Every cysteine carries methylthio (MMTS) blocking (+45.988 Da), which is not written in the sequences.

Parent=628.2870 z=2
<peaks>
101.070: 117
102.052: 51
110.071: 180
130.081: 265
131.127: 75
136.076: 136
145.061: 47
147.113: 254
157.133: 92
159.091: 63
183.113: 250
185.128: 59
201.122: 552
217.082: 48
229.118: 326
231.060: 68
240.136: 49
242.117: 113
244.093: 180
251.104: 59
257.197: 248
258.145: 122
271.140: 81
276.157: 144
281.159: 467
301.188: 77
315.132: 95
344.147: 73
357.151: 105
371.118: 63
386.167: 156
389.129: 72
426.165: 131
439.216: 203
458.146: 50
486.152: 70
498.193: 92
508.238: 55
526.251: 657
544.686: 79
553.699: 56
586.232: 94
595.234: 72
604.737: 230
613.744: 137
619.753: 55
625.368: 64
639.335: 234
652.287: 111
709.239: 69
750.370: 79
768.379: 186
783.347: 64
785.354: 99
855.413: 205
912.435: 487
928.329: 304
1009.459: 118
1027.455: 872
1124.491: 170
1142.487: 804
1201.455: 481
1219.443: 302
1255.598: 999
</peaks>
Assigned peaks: 147.113 -> y1 +K, 276.157 -> y2 +E, 439.216 -> y3 +Y, 526.251 -> y4 +S, 639.335 -> y5 +I, 768.379 -> y6 +E, 855.413 -> y7 +S, 912.435 -> y8 +G, 1027.455 -> y9 +D, 1142.487 -> y10 +D, 229.118 -> b2 +LD, 344.147 -> b3 +D, 258.145 -> y2-18, 508.238 -> y4-18, 750.370 -> y6-18, 1009.459 -> y9-18, 1124.491 -> y10-18, 201.122 -> a2, 145.061 -> GS internal, 217.082 -> SE internal, 231.060 -> DD internal, 251.104 -> SY internal, 389.129 -> DGSE internal, 136.076 -> imm. Y
Ranked matches:
* LDDGSEISYEK [99%]
Monoisotopic mass: 1254.5616 Da
Mass error: -1.7 ppm
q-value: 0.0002

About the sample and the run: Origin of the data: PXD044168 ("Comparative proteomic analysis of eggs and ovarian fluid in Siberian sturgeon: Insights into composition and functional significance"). organism=Acipenser baerii. Proteolytic enzyme: trypsin. What were the spectra measured on? Orbitrap Exploris 480.